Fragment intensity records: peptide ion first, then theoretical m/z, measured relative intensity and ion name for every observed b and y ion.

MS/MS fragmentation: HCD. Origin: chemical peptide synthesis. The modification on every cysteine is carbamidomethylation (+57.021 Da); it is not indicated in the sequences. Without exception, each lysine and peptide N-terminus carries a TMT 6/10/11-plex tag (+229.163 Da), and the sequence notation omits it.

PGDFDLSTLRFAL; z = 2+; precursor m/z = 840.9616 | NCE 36
132.102   20 y1
203.139   70 y2
327.223   10 b1
350.207   20 y3
384.244   90 b2
499.271   999 b3
506.309   80 y4
619.393   70 y5
646.340   70 b4
666.361   370 b10^2
720.440   50 y6
739.896   80 b11^2
761.367   859 b5
775.414   120 b12^2
807.472   210 y7
874.451   170 b6
920.556   829 y8
961.483   140 b7
1035.583   60 y9
1062.531   150 b8
1175.615   70 b9
1182.652   470 y10
1297.679   40 y11
1354.700   70 y12

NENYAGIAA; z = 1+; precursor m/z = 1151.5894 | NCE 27
344.213   90 b1
473.256   200 b2
587.299   270 b3
750.362   450 b4
821.399   539 b5
878.421   490 b6
991.505   999 b7
1062.542   539 b8

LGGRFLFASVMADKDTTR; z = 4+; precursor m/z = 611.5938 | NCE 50
175.119   999 y1
276.167   200 y2
307.203   390 b4^2
343.254   370 b1
377.214   889 y3
380.737   70 b5^2
400.276   220 b2
425.253   110 y5^2
437.279   80 b6^2
457.297   230 b3
492.241   90 y4
510.813   150 b7^2
518.285   10 y7^2
546.332   150 b8^2
589.848   180 b9^2
633.340   20 y9^2
639.382   60 b10^2
676.856   20 y10^2
797.934   20 b13^2
849.499   30 y5
1020.619   10 b7
1035.563   20 y7
1091.656   20 b8

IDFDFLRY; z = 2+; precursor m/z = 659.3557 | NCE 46
182.081   20 y1
338.182   60 y2
343.254   130 b1
451.266   30 y3
458.281   470 b2
598.335   240 y4
605.350   130 b3
713.362   20 y5
720.377   999 b4
860.430   100 y6
867.445   110 b5
975.457   20 y7

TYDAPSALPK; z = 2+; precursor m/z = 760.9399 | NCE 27
331.218   160 b1
376.276   60 y1
473.328   999 y2
494.281   70 b2
586.413   100 y3
609.308   869 b3
657.450   30 y4
680.345   390 b4
744.482   40 y5
841.534   390 y6
864.430   40 b6
912.572   410 y7
935.467   140 b7
1027.599   40 y8
1048.551   260 b8
1190.662   50 y9

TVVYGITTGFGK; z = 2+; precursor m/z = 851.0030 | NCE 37
331.218   729 b1
376.276   220 y1
430.286   999 b2
433.297   410 y2
529.355   869 b3
580.366   180 y3
637.387   350 y4
692.418   320 b4
738.435   300 y5
749.440   460 b5
839.482   440 y6
862.524   200 b6
952.567   90 y7
963.571   120 b7
1009.588   360 y8
1064.619   30 b8
1121.640   40 b9
1172.651   300 y9
1268.709   30 b10
1271.720   130 y10
1325.730   20 b11
1370.788   60 y11

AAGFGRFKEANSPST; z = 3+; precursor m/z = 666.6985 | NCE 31
301.207   91 b1
304.150   454 y3
395.232   91 b6^2
633.356   999 b5
711.917   91 b9^2
804.457   182 b11^2
847.973   182 b12^2
849.444   91 y14^2

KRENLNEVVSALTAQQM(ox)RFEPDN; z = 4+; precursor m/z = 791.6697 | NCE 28
133.061   35 y1
248.088   47 y2
345.140   588 y3
474.183   24 y4
481.289   24 b8^3
514.312   24 b9^3
543.323   47 b10^3
567.002   59 b11^3
604.696   47 b12^3
638.379   59 b13^3
671.896   24 b7^2
704.744   12 b15^3
721.430   35 b8^2
747.430   12 b16^3
770.964   59 b9^2
777.353   24 y6
814.480   47 b10^2
848.476   47 b18^3
849.999   153 b11^2
897.499   82 b19^3
906.541   94 b12^2
924.388   24 y7
940.513   999 b20^3
957.065   47 b13^2
992.583   24 b14^2
1011.206   35 b22^3
1052.447   24 y8
1056.613   12 b15^2
1180.505   24 y9
1251.542   12 y10

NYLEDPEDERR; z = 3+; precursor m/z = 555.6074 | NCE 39
166.114   70 y2^2
175.119   100 y1
230.635   170 y3^2
288.148   90 y4^2
331.220   30 y2
344.213   80 b1
352.670   20 y5^2
401.196   999 y6^2
458.710   20 y7^2
460.263   30 y3
507.276   140 b2
575.290   10 y4
620.361   60 b3
749.403   50 b4
801.385   20 y6
864.430   220 b5

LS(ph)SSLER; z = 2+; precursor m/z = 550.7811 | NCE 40
175.119   999 y1
304.162   40 y2
343.254   90 b1
504.278   20 y4
591.310   50 y5

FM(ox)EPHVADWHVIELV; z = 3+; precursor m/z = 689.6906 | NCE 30
118.086   108 y1
231.170   297 y2
360.213   54 y3
444.218   432 b5^2
473.297   27 y4
493.752   189 b6^2
529.271   81 b7^2
586.784   783 b8^2
653.317   459 b3
679.824   297 b9^2
707.878   54 y12^2
748.353   999 b10^2
797.887   378 b11^2
854.429   162 b12^2
887.428   108 b5
918.951   216 b13^2
1172.561   27 b8
1180.636   54 y10
1358.640   54 b9

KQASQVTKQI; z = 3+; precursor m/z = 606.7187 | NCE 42
132.102   40 y1
260.160   40 y2
294.218   180 b1^2
358.247   390 b2^2
393.766   320 b3^2
437.282   410 b4^2
501.311   999 b5^2
550.845   380 b6^2
587.428   170 b1
601.369   490 b7^2
617.418   300 y3
715.487   60 b2
718.466   559 y4
786.524   120 b3
817.534   220 y5
873.556   110 b4
945.593   120 y6
1001.614   220 b5
1032.625   140 y7
1100.683   130 b6
1103.662   60 y8
1201.730   70 b7
1231.721   70 y9

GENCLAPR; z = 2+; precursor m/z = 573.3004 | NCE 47
175.119   999 y1
272.172   187 y2
287.192   83 b1
343.209   52 y3
416.234   166 b2
530.277   260 b3
616.324   52 y5
690.308   323 b4
730.366   52 y6
803.392   94 b5